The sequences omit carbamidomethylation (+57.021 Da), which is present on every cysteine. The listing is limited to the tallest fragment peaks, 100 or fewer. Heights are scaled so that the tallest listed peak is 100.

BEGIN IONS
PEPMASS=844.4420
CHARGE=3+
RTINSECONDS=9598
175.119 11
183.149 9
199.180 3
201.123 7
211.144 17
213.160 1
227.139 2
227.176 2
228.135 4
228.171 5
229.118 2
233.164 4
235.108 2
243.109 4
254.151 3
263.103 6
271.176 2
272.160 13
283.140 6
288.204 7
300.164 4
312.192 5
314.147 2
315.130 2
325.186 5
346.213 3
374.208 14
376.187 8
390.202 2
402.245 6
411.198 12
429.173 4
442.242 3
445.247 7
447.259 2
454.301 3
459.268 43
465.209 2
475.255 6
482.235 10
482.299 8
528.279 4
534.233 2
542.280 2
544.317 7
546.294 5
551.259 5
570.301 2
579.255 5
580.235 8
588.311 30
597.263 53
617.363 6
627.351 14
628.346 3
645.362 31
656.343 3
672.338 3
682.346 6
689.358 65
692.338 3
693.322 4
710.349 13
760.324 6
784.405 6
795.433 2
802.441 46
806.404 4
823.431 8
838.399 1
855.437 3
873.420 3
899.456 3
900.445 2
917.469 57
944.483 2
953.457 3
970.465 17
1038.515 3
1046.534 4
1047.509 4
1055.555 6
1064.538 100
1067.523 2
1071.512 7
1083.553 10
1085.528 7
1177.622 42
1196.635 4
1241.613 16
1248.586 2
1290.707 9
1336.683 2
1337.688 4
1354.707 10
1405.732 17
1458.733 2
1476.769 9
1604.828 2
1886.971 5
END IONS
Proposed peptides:
- AVTPLYPANQADIIFDITEGNLR | firm
PTMs: none; Chemical formula: C114H179N29O36; Error: -1.0 ppm; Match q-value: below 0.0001; Taxon: Mus musculus; Residues the ladder does not order: A1-T3, P4-L5, P7-N9
Peak assignments: 175.119: y1 | 288.204: y2 | 402.245: y3 | 459.268: y4 | 588.311: y5 | 689.358: y6 | 802.441: y7 | 917.469: y8 | 1064.538: y9 | 1177.622: y10 | 1290.707: y11 | 1405.732: y12 | 1476.769: y13 | 1604.828: y14 | 1886.971: y17 | 272.160: b3 | 482.299: b5 | 645.362: b6 | 1055.555: b10 | 1241.613: b12 | 1354.707: b13 | 271.176: y2-NH3 | 442.242: y4-NH3 | 570.301: y5-H2O | 672.338: y6-NH3 | 899.456: y8-H2O | 900.445: y8-NH3 | 1046.534: y9-H2O | 1047.509: y9-NH3 | 254.151: b3-H2O | 627.351: b6-H2O | 795.433: b8-H2O | 1336.683: b13-H2O | 454.301: a5 | 617.363: a6 | 183.149: internal-PL-CO | 199.180: internal-II-CO | 201.123: internal-VT | 211.144: internal-PL | 227.176: internal-II | 228.135: internal-NL | 229.118: internal-DI | 235.108: internal-FD-CO | 243.109: internal-NQ | 263.103: internal-FD | 283.140: internal-PAN | 312.192: internal-TPL | 314.147: internal-ANQ | 315.130: internal-QAD | 374.208: internal-PLY | 376.187: internal-IFD | 411.198: internal-PANQ | 429.173: internal-NQAD | 445.247: internal-LYPA | 475.255: internal-TPLY | 482.235: internal-PANQA | 597.263: internal-PANQAD | 656.343: internal-PLYPAN

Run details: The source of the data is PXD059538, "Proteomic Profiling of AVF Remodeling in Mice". Biological source: Mus musculus. Conditions of this sample: material: inferior vena cava tissue; time: postoperative day 7. Proteolysis: trypsin. Acquisition instrument: Q Exactive HF.